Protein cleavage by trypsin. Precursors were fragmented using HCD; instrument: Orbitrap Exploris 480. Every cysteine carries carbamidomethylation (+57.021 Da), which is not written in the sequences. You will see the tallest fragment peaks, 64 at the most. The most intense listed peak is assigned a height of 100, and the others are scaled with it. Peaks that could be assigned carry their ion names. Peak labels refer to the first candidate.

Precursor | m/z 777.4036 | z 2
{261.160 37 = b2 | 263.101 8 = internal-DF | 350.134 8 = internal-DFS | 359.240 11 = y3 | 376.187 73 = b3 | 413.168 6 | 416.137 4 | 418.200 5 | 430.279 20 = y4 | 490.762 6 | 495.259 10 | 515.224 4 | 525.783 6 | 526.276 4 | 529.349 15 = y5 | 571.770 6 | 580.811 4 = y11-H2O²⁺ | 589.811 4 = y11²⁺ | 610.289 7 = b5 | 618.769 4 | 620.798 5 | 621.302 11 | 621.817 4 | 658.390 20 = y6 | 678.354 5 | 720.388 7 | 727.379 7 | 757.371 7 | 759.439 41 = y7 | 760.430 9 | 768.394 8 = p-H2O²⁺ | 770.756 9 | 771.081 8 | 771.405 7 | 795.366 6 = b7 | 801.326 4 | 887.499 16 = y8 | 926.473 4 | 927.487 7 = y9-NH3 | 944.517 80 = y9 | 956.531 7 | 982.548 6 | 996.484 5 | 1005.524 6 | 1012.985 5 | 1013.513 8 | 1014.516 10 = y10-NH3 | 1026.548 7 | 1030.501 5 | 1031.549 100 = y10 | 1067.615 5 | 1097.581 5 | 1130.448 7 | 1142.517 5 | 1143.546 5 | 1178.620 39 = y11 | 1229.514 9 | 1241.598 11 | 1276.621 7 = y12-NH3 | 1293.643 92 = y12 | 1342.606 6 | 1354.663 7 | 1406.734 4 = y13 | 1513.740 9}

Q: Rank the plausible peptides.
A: FLDFSGQTEVALAR 0.99